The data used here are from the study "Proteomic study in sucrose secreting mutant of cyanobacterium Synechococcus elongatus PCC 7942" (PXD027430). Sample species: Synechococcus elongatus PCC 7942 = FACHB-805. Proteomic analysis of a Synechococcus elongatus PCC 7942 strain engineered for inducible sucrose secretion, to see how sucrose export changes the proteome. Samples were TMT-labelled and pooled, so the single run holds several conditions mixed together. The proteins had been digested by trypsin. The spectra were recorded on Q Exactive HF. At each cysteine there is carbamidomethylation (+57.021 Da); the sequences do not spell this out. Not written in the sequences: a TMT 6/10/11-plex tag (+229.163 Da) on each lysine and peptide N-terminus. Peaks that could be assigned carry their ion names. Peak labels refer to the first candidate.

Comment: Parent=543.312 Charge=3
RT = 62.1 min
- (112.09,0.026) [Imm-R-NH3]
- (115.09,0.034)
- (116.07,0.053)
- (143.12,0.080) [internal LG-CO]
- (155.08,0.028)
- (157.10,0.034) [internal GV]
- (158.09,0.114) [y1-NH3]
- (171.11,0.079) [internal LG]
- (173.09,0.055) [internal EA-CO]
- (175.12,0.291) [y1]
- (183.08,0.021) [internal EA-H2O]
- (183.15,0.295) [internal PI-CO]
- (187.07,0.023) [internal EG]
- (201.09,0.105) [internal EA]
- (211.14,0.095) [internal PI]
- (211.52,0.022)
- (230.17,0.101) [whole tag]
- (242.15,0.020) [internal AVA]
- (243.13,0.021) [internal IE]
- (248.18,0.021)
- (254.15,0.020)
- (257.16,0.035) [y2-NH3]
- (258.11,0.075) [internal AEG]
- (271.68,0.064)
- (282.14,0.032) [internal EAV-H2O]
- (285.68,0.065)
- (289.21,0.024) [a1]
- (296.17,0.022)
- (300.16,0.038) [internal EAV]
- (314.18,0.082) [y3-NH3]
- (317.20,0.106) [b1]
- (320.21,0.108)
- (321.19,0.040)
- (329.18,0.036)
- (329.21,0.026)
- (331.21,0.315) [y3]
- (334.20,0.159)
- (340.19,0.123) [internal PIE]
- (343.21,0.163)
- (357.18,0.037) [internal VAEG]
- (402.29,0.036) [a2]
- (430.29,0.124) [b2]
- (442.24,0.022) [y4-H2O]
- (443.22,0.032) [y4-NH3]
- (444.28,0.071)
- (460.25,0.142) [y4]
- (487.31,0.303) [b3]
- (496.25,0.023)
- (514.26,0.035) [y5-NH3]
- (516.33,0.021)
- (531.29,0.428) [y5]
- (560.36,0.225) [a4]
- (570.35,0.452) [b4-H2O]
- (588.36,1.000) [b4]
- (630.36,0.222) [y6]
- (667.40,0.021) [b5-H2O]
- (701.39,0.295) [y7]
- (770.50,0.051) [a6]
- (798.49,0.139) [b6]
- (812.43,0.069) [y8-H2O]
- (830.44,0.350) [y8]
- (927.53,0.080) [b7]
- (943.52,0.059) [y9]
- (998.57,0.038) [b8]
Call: SLGTPIEAVAEGVR
Match probability: 0.99
Formula: C68[13C]4H123N18[15N]O23
Bonds covered: 12 of 13
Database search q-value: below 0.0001
Measured neutral mass: 1626.914 Da
Order not fixed by the main ion series: G12-V13